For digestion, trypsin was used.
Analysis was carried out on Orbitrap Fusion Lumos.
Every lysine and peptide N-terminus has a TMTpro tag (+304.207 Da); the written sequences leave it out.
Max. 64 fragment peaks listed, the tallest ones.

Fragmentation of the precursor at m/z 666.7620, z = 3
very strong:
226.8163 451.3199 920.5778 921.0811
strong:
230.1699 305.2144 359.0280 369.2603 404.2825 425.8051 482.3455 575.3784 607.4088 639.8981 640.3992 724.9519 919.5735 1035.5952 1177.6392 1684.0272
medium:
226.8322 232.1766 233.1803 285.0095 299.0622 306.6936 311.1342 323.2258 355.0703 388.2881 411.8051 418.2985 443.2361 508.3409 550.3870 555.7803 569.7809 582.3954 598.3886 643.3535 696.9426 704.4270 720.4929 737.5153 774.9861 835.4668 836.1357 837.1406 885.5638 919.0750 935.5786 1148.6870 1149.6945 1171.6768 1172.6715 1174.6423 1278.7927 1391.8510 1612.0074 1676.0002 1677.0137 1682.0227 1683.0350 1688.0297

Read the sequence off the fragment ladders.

With a charge of 3+, the precursor at m/z 666.7620 amounts to 1997.264 Da as a neutral molecule.

y-ion series, C-terminus onward, starting at 19.018 (water plus a proton):
y1 451.3199: +432.3021 = K(+304.21)
y2 550.3870: +99.0671 = V
y3 607.4088: +57.0218 = G
y4 720.4929: +113.0841 = L/I
y ion 1035.5952: +315.1023 = a gap that could be E + W
y ion 1148.6870: +113.0918 = L/I
Subtracting the last y ion from MH+: 849.58 = a gap that could be K(+304.21) + L/I, after taking off the terminal +304.21

Beginning at a proton (1.007), read the b ions from the N-terminus:
b1 737.5153: +736.5080 = K(+304.21) with the terminal +304.21
b ion 1278.7927: +541.2774 = an unresolved gap

b 737.5153 plus y 1148.6870 differs from the neutral mass plus two protons by 113.08 = L/I

Sequence with mass gaps: KLL[315.1023]LGVK. Leu and Ile weigh the same, so both are written L.

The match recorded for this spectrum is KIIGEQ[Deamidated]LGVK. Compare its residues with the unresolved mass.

Gap 315.1023 -> GEQ[Deamidated] (315.107)
Total: 1997.271 Da calculated, 1997.264 Da from the precursor.

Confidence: 99%
Annotated peaks:
mz,ion
305.2144,whole tag
369.2603,b1++
425.8051,b2++
451.3199,y1+
482.3455,b3++
550.3870,y2+
575.3784,b5++
607.4088,y3+
639.8981,b6++
640.3992,b6++ isotope
720.4929,y4+
724.9519,b8++
737.5153,b1+
1035.5952,y7+
1148.6870,y8+
1278.7927,b6+